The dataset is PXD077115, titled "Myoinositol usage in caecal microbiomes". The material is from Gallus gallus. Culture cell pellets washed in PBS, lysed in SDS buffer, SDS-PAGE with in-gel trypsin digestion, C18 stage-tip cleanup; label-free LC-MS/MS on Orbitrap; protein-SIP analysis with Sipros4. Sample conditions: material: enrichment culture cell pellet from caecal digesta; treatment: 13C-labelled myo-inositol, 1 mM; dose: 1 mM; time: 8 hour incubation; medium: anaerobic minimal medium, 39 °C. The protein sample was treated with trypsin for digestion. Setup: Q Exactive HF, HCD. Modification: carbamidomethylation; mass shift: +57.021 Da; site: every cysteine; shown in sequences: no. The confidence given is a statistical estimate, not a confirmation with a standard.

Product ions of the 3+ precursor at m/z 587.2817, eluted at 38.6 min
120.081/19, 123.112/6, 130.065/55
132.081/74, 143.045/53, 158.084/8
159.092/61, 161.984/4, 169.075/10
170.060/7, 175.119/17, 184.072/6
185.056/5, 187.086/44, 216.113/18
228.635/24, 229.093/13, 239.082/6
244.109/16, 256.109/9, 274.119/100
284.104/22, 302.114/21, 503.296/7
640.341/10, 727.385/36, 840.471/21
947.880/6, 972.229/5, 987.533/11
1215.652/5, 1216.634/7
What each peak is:
immonium F	120.08
immonium W	159.09
y_1	175.12
internal-WG-CO	216.11
internal-NN	229.09
internal-WG	244.11
a_2	274.12
b_2-H2O	284.10
b_2	302.11
y_4	503.30
y_6	727.39
y_7	840.47
y_8	987.53
First choice: DWGWNNFISHSQLR
Conf.: 0.99
Also possible: none close
Monoisotopic mass: 1758.8227 Da | Share of listed intensity explained: 51% | Cleavages seen: 6 of 13 | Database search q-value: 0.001 | Protein's organism: Gallus gallus | Precursor neutral mass: 1758.823 Da | Order not fixed by the main ion series: D1-W2, G3-N6, S9-H10, S11-L13